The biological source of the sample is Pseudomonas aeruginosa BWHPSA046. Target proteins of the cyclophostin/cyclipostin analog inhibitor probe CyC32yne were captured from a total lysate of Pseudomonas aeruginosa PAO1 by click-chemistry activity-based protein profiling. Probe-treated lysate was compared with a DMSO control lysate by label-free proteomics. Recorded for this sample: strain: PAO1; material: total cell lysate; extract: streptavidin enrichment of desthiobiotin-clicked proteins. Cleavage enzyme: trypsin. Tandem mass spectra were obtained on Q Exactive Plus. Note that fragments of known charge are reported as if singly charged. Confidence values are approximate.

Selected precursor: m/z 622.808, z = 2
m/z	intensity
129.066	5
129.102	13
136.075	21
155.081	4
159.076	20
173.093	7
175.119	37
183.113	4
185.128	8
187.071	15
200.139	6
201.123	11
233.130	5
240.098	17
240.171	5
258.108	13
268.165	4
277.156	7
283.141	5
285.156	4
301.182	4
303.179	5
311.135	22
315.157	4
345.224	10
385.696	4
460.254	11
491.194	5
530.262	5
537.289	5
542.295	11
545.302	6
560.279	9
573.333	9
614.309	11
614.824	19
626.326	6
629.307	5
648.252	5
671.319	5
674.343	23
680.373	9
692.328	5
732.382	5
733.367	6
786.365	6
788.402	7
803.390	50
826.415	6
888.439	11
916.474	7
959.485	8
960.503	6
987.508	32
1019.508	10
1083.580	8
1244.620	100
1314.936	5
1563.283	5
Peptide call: EQALEEELQR (0.99)
Formula: C51H85N15O21
Intensity explained: 32%
Cleavages seen: 7 of 9
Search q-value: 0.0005
Observed mass: 1243.601 Da
Annotated peaks: 803.39 -> y6, 175.12 -> y1, 987.51 -> y8, 674.34 -> y5, 311.14 -> b3-18, 240.10 -> b2-18, 258.11 -> b2, 916.47 -> y7, 545.30 -> y4, 786.37 -> y6-17, 303.18 -> y2